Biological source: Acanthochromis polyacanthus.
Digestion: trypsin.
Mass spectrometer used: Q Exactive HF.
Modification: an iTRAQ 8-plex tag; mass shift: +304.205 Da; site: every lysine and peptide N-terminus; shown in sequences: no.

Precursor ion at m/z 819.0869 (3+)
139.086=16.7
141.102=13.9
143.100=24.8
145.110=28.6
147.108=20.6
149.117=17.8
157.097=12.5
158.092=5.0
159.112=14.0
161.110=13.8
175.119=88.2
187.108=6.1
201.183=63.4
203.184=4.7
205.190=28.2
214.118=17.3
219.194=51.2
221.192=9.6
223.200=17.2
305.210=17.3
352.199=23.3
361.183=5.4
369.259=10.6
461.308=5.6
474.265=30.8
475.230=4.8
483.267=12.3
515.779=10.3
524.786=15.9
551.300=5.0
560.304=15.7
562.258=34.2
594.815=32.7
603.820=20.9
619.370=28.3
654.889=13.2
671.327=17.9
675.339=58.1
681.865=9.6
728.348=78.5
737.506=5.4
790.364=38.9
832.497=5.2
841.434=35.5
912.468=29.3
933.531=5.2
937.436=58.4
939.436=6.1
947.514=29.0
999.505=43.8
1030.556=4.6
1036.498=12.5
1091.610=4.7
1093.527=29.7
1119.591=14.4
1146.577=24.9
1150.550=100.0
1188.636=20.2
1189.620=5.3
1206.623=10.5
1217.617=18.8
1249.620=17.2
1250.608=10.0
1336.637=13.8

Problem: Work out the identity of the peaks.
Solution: y1 = 175.119; y3 = 361.183; y4 = 475.230; y5 = 562.258; y6 = 675.339; y7 = 790.364; y8 = 937.436; y9 = 1036.498; y10 = 1093.527; y11 = 1150.550; y12 = 1249.620; y13 = 1336.637; b1 = 461.308; b6 = 832.497; b7 = 947.514; b7++ = 474.265; b8++ = 524.786; b9 = 1119.591; b9++ = 560.304; b10 = 1206.623; b10++ = 603.820; b12++ = 681.865; y1-NH3 = 158.092; b8-H2O = 1030.556; b8-H2O++ = 515.779; b9-H2O++ = 551.300; b10-H2O = 1188.636; b10-NH3 = 1189.620; b10-H2O++ = 594.815; a9 = 1091.610; int GV = 157.097; int SV-CO = 159.112; int SV = 187.108; int GGV = 214.118; cleaved tag = 305.210

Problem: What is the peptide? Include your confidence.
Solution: RGTGGVDTASVGGVFDISNADR
Probability: 0.99

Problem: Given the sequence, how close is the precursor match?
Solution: That is an error of -0.7 ppm, since the calculated m/z is 819.0875.

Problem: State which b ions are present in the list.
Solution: b1, b6, b7, b8, b9, b10 and b12.

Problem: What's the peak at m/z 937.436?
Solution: The ion y8 accounts for m/z 937.436: the last 8 residues (FDISNADR), charge 1+.

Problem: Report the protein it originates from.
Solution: creatine kinase (CKM, A0A3Q1F493), residues 357 to 378; number of other genes with the same peptide: 1.